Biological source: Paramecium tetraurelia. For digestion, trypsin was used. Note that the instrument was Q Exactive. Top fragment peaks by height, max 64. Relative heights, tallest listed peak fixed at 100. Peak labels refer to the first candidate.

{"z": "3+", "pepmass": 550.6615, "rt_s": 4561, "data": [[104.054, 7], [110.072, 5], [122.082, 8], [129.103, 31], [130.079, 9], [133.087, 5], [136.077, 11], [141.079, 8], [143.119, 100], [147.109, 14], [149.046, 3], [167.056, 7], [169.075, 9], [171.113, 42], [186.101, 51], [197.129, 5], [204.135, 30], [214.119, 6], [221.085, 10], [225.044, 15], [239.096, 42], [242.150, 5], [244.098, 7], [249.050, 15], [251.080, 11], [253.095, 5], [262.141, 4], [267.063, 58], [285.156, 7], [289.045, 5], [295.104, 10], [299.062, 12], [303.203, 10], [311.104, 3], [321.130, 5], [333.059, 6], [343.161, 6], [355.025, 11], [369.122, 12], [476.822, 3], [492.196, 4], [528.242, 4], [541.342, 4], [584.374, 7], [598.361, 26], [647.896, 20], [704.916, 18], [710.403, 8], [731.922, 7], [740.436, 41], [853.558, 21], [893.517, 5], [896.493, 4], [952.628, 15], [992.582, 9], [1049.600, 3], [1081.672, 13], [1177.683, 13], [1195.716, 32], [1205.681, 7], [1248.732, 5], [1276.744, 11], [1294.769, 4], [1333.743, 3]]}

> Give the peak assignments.
204.14: y(2) +GK; 303.20: y(3) +V; 584.37: y(6) +PAL; 853.56: y(8) +IR; 952.63: y(9) +V; 476.82: y(9)^2+; 1081.67: y(10) +E; 541.34: y(10)^2+; 1195.72: y(11) +N; 598.36: y(11)^2+; 1294.77: y(12) +V; 647.90: y(12)^2+; 704.92: y(13)^2+ +N; 740.44: y(14)^2+ +A; 171.11: b(2) +AV; 242.15: b(3) +A; 129.10: y(1)-H2O; 731.92: y(14)-NH3^2+; 143.12: a(2); 214.12: int(NV); 285.16: int(VAN); 343.16: int(VNE)

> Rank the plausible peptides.
- AVANVNEVIRPALVGK [almost certain]

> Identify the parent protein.
phosphopyruvate hydratase (IBLD0042, Q3SEB6), residues 72 to 87 (not unique: other genes encoding it, 2).

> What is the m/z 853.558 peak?
The ion at m/z 853.558 is y(8), corresponding to the last 8 residues (IRPALVGK), charge 1+.